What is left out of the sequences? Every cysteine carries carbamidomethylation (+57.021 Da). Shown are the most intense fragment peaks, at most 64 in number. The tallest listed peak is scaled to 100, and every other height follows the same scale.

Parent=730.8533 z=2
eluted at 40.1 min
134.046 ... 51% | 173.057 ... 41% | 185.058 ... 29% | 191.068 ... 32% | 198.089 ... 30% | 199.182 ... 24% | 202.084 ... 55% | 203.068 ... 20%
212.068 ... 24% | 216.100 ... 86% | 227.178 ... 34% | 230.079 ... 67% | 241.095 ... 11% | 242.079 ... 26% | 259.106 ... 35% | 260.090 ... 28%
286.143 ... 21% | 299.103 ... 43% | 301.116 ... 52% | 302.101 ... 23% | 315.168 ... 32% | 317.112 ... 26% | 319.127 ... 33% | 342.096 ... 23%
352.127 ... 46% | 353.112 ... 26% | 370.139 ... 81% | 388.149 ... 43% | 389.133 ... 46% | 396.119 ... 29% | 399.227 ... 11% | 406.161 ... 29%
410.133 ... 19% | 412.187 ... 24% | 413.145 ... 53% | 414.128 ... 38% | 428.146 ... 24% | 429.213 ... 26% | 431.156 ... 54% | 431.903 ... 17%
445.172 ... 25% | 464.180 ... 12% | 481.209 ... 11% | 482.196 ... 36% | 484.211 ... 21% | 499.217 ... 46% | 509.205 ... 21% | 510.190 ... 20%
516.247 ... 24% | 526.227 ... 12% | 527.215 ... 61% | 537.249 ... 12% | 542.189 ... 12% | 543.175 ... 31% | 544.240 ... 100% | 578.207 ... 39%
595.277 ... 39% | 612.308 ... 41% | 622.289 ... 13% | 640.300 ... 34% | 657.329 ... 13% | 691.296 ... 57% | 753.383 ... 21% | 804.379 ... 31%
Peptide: DNSNIILLGDSQGD (confident)
Calculated mass: 1459.6791 Da
Explained intensity: 69%
Cleavages seen: 11 of 13
Protein: Cytosolic 5'-nucleotidase 3A (NT5C3A, Q9H0P0)
Location: 268-281
Neutral mass: 1459.692 Da
Peak annotations: y1+ = 134.046 | y2+ = 191.068 | y3+ = 319.127 | y4+ = 406.161 | y6+ = 578.207 | y7+ = 691.296 | y8+ = 804.379 | b2+ = 230.079 | b3+ = 317.112 | b4+ = 431.156 | b5+ = 544.240 | b6+ = 657.329 | y2-H2O+ = 173.057 | y3-H2O+ = 301.116 | y3-NH3+ = 302.101 | y4-H2O+ = 388.149 | y4-NH3+ = 389.133 | b2-H2O+ = 212.068 | b3-H2O+ = 299.103 | b4-H2O+ = 413.145 | b4-NH3+ = 414.128 | b5-H2O+ = 526.227 | b5-NH3+ = 527.215 | b6-NH3+ = 640.300 | b7-NH3+ = 753.383 | a2+ = 202.084 | a5+ = 516.247 | int DS-H2O = 185.058 | int SQ-H2O = 198.089 | int II-CO = 199.182 | int DS = 203.068 | int SQ = 216.100 | int II = 227.178 | int GDS-H2O = 242.079 | int GDS = 260.090 | int LGD = 286.143 | int SNI = 315.168 | int LLGD = 399.227 | int NSNI = 429.213

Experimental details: The material is from Homo sapiens. Fragmentation mode: HCD.